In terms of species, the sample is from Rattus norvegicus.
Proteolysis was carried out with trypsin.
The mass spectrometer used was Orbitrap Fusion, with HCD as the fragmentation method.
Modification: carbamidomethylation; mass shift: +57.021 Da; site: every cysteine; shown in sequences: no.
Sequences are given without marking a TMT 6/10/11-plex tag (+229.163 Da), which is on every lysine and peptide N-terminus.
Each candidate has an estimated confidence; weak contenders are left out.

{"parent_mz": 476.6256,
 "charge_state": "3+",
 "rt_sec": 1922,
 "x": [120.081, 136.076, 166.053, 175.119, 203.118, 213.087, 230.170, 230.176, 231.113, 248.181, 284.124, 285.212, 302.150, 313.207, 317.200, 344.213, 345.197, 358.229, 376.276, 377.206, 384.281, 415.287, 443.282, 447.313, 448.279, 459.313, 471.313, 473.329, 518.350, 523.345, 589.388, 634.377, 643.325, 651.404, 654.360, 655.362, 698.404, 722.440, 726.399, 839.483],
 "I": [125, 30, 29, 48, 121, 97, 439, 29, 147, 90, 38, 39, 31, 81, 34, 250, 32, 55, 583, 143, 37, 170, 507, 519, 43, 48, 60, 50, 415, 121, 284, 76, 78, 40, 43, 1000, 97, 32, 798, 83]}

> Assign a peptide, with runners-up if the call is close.
NVPDALAAAK (0.99)

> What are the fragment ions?
- 655.362: b4
- 726.399: b5
- 376.276: y1
- 447.313: y2
- 443.282: b2
- 230.170: cleaved tag
- 518.350: y3
- 589.388: y4
- 344.213: b1
- 415.287: a2
- 698.404: a5
- 213.087: PD internal
- 839.483: b6
- 284.124: PDA internal

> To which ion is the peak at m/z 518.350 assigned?
The peak at m/z 518.350 is assigned to y3, which represents the last 3 residues (AAK), charge 1+.

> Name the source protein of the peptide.
PH domain leucine-rich repeat protein phosphatase 1 (Phlpp1, Q9WTR8), residues 1354 to 1363 (other genes whose proteins hold it: 1).

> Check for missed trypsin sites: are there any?
None present.

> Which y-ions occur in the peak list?
y1, y2, y3 and y4.